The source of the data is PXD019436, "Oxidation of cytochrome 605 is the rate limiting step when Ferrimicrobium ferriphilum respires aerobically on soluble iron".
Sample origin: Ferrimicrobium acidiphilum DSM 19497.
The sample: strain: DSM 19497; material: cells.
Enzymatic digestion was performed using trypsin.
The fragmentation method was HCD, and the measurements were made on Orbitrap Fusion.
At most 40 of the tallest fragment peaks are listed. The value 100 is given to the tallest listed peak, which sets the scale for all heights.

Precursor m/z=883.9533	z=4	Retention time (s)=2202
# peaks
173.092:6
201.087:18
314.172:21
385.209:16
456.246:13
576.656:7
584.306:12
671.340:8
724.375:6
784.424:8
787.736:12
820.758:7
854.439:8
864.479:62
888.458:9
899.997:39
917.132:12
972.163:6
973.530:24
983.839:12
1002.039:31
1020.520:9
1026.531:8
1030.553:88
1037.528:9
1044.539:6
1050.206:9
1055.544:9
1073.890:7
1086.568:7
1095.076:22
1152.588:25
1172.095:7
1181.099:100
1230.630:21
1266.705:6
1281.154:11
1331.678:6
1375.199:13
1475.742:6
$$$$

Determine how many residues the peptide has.
34 residues in total.

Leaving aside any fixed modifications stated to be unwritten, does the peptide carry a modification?
No modifications to list.

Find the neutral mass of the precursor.
From (m/z − 1.00728) × 4 we get 3531.784 Da.

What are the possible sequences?
AELAAQSLSTTVGDEGGFAPNLHSHQEALELLVK
How sure: 99%
Other possibilities: -

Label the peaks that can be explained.
173.092 = a2, 201.087 = b2, 314.172 = b3, 385.209 = b4, 456.246 = b5, 576.656 = y15+++, 584.306 = b6, 671.340 = b7, 784.424 = b8, 787.736 = y22+++, 820.758 = y23+++, 854.439 = y24+++, 864.479 = y15++, 899.997 = y16++, 917.132 = y26+++, 973.530 = y17++, 983.839 = y28+++, 1002.039 = y18++, 1026.531 = y29+++, 1030.553 = y19++, 1050.206 = y30+++, 1055.544 = b11-H2O, 1073.890 = y31+++, 1086.568 = y20-NH3++, 1095.076 = y20++, 1152.588 = y21++, 1172.095 = y22-H2O++, 1181.099 = y22++, 1230.630 = y23++, 1266.705 = y11, 1281.154 = y24++, 1331.678 = y25++, 1375.199 = y26++

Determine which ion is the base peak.
m/z 1181.099: y22++, the last 22 residues (GDEGGFAPNLHSHQEALELLVK), charge 2+.

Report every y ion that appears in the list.
y11, y15, y16, y17, y18, y19, y20, y21, y22, y23, y24, y25, y26, y28, y29, y30 and y31.